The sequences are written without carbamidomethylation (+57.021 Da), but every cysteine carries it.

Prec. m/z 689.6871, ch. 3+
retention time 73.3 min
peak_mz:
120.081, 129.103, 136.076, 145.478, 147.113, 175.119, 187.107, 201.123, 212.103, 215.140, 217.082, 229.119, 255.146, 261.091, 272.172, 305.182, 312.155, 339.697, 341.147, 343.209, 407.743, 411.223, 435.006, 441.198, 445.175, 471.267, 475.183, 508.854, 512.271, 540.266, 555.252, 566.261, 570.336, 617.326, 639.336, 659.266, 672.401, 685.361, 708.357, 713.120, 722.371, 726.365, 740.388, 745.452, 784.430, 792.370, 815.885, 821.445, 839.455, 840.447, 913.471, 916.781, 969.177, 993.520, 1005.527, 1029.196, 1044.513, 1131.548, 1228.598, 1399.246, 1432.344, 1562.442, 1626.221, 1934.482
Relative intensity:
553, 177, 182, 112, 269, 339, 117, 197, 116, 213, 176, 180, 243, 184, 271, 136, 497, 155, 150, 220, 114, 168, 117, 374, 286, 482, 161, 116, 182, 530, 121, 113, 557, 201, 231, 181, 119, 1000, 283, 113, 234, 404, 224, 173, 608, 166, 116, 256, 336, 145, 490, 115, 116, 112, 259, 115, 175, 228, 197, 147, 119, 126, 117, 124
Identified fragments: 175.12 (y1), 187.11 (int VS), 201.12 (int SL), 229.12 (int VE), 255.15 (y2-NH3), 261.09 (int ME), 272.17 (y2), 312.16 (b3), 343.21 (y3), 411.22 (b4), 441.20 (int PDVE), 445.18 (int PSME), 471.27 (y4), 475.18 (int MEVD), 512.27 (a5), 540.27 (b5), 570.34 (y5), 639.34 (b6), 659.27 (int PSMEVD), 685.36 (y6), 708.36 (b7-H2O), 726.37 (b7), 784.43 (y7), 821.45 (b8-H2O), 839.46 (b8), 913.47 (y8), 1005.53 (b10-H2O), 1044.51 (y9), 1131.55 (y10), 1228.60 (y11)
First choice: VPDVEVSLPSMEVDVQAPR, confident, 98%
Formula: C89H147N23O31S; Precursor error: +2.0 ppm; Protein match: Protein AHNAK2 (AHNAK2, Q8IVF2); Protein's organism: Homo sapiens

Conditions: Species sampled: Homo sapiens. Protease used: trypsin. Fragmentation was carried out by HCD.